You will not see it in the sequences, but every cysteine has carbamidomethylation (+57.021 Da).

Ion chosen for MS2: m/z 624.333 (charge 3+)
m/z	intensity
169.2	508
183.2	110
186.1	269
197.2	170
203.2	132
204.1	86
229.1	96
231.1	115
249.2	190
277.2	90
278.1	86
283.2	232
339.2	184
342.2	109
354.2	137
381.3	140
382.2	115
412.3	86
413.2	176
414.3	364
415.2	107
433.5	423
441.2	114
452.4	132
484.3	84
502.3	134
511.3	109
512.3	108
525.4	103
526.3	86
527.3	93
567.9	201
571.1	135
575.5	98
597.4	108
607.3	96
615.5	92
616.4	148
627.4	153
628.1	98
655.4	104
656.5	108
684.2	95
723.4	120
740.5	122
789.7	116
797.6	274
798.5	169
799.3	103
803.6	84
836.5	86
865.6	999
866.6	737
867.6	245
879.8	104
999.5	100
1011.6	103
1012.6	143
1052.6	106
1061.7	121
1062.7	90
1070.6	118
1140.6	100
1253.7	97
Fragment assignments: 203.2 is y3²⁺ +MVR, 502.3 is y4 +P, 740.5 is y6 +HT, 797.6 is y7 +G, 1011.6 is y9 +TI, 1140.6 is y10 +E, 571.1 is y10²⁺, 381.3 is y10³⁺, 1253.7 is y11 +L, 627.4 is y11²⁺, 684.2 is y12²⁺ +I, 879.8 is y15²⁺ +YNN, 277.2 is b2 +IY, 249.2 is a2, 798.5 is y7 13C
Candidate: IYNNILETIGHTPMVR
Conf.: 90%
Mods: none
Elemental formula: C83H135N23O24S
Matched intensity: 19%
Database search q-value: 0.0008

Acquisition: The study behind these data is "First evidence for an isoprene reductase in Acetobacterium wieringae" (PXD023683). Conditions of this sample: organism: enrichment culture (Acetobacterium wieringae and Comamonas sp.); material: cells; medium: H2/bicarbonate minimal medium; treatment: isoprene; time: 10 days. Digestion of the proteins employed trypsin. MS2 spectra: HCD, acquired on Orbitrap Fusion Lumos. Low-resolution MS/MS; allow 0.5 m/z on fragment masses.